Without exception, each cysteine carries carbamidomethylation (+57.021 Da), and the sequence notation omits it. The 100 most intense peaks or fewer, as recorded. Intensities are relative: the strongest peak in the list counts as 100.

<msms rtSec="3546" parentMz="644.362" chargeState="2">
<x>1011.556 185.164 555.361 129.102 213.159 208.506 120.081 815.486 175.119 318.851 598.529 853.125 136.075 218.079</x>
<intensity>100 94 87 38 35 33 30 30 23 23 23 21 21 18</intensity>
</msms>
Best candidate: LVMELM(+15.99)PIGLR, strong
PTMs: oxidation on M6
Calculated monoisotopic mass: 1286.7091 Da
Share of listed intensity explained: 47%
Protein match: Sodium/mannose cotransporter SLC5A10 (SLC5A10, A0PJK1)
Taxon: Homo sapiens
Precursor neutral mass: 1286.709 Da
Stretches of unproven order: L1-V2, M3-E4, L5-M6, P7-L10
Peaks accounted for: 185.164: a2 | 555.361: y5 | 213.159: b2 | 815.486: y7 | 175.119: y1

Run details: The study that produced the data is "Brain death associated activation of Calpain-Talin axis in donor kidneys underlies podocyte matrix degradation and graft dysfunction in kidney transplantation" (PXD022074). Sample origin: Homo sapiens. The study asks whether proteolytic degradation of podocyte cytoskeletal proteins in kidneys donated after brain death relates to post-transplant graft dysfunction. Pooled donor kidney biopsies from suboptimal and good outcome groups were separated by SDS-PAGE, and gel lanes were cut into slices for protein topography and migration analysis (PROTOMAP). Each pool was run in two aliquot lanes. Experimental condition: run type: fraction series; material: kidney cortex biopsy, pooled; fraction: gel slice 05. Proteins were digested with trypsin. Which instrument? Q Exactive HF.